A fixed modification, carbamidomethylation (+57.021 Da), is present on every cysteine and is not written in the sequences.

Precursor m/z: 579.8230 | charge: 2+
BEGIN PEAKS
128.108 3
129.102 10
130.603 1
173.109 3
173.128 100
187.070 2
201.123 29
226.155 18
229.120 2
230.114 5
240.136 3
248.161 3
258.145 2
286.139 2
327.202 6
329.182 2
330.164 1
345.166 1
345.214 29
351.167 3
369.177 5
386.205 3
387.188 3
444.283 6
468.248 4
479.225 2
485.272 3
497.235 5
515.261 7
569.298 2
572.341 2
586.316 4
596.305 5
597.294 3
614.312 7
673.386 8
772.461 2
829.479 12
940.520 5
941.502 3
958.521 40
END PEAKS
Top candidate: TVEGVTQVPKT (prob. 99%)
Modified residues: none | Elemental formula: C50H87N13O18 | Calculated mass: 1157.6292 Da | Precursor error: +1.9 ppm | Explained intensity: 83% | From protein: Uncharacterized protein (RvY_04858-1, A0A1D1UT19) | Residues: 220-230 | Measured neutral mass: 1157.631 Da | Cleavage: one end was not made by the enzyme | Residues whose order the peaks leave open: T1-V2, K10-T11
Ions assigned:
* 173.128 = a2
* 187.070 = internal EG
* 201.123 = b2
* 226.155 = internal PK
* 229.120 = internal VE
* 230.114 = internal TQ
* 240.136 = internal GVT-18
* 248.161 = y2
* 258.145 = internal GVT
* 286.139 = internal VEG
* 327.202 = y3-18
* 329.182 = internal VTQ
* 330.164 = b3
* 345.214 = y3
* 369.177 = b4-18
* 386.205 = internal GVTQ
* 387.188 = b4
* 444.283 = y4
* 468.248 = b5-18
* 569.298 = b6-18
* 572.341 = y5
* 673.386 = y6
* 772.461 = y7
* 829.479 = y8
* 941.502 = y9-17
* 958.521 = y9

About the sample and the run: Organisms in this study: Ramazzottius varieornatus and Hypsibius exemplaris. Storage cells from 100 starved adults per replicate isolated in HBSS, filtered (35 µm), processed with iST kit (lysis, trypsin digestion); nanoLC C18 120 min gradient, Orbitrap Exploris 480 with FAIMS (CV -45/-60), DDA HCD. Recorded for this sample: material: storage cells; treatment: starved 48 h. Proteins were cut into peptides with trypsin. Measured on Orbitrap Exploris 480 (HCD).